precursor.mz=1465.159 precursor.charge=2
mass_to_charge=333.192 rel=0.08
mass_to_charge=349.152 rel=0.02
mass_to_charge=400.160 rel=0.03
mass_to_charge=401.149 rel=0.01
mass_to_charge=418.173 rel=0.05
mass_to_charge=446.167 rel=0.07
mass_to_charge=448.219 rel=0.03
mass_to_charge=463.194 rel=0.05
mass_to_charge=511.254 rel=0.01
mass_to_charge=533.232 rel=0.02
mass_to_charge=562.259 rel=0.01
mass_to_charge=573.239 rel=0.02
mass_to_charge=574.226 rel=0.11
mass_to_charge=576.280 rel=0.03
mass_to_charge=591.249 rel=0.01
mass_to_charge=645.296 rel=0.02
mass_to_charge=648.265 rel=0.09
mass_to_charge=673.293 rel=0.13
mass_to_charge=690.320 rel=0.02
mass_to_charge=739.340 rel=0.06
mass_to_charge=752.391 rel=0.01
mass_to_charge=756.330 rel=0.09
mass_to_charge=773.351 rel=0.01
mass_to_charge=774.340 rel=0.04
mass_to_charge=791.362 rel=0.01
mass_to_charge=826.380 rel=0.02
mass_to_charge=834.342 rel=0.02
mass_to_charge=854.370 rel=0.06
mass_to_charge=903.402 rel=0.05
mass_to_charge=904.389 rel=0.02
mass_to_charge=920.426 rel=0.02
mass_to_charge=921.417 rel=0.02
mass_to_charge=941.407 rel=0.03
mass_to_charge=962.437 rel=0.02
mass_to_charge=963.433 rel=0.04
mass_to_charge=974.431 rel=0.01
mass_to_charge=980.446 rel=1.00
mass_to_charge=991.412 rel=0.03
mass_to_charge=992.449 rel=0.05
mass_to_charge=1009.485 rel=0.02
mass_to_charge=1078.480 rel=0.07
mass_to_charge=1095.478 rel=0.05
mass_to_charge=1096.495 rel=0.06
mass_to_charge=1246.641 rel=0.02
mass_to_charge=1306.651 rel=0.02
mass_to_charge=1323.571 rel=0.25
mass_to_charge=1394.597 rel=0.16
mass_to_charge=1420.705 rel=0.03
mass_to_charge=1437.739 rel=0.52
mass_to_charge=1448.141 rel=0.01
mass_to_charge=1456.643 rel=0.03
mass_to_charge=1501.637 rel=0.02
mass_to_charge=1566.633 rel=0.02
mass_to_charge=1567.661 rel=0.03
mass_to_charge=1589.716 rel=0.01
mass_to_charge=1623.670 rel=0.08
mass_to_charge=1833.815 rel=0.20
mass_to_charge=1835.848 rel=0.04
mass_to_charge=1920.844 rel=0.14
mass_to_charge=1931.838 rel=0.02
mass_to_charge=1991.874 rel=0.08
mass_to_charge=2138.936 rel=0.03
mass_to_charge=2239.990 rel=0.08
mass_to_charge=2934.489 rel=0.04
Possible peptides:
1. QNGYQVTFASPLGGDAPMDPGSYQDWK	99%
Mods: none; Share of listed intensity explained: 75%; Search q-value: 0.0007; Taxon: Nematostella vectensis; Observed mass: 2928.303 Da; Stretches of unproven order: Q1-Y4, P11-L12, P17-M18, P20-G21, W26-K27
Peak identities: {"333.192": "y2+", "349.152": "int GYQ", "401.149": "int MDPG", "446.167": "b4-NH3+", "448.219": "y3+", "463.194": "b4+", "511.254": "int PLGGDA", "533.232": "int PGSYQ", "573.239": "b5-H2O+", "574.226": "b5-NH3+", "576.280": "y4+", "591.249": "b5+", "648.265": "int PGSYQD", "673.293": "b6-NH3+", "690.320": "b6+", "739.340": "y5+", "773.351": "b7-H2O+", "774.340": "b7-NH3+", "791.362": "b7+", "826.380": "y6+", "920.426": "b8-H2O+", "921.417": "b8-NH3+", "962.437": "y8-H2O+", "963.433": "y8-NH3+", "980.446": "y8+", "992.449": "b9-NH3+", "1009.485": "b9+", "1078.480": "b10-H2O+", "1095.478": "y9+", "1096.495": "b10+", "1306.651": "b12+", "1323.571": "y11+", "1394.597": "y12+", "1420.705": "b14+", "1456.643": "precursor-NH3++", "1566.633": "y14+", "1589.716": "b16-NH3+", "1623.670": "y15+", "1833.815": "y17+", "1920.844": "y18+", "1931.838": "b19-H2O+", "1991.874": "y19+", "2138.936": "y20+", "2239.990": "y21+"}

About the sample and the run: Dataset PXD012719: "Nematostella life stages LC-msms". Organism of origin: Nematostella vectensis. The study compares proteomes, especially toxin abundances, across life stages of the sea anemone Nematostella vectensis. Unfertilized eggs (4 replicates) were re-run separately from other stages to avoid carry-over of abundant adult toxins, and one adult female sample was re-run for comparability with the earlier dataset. Digestion was done with trypsin. Instrument | Q Exactive. Fragments with a clear isotope pattern were recalculated as singly charged ions.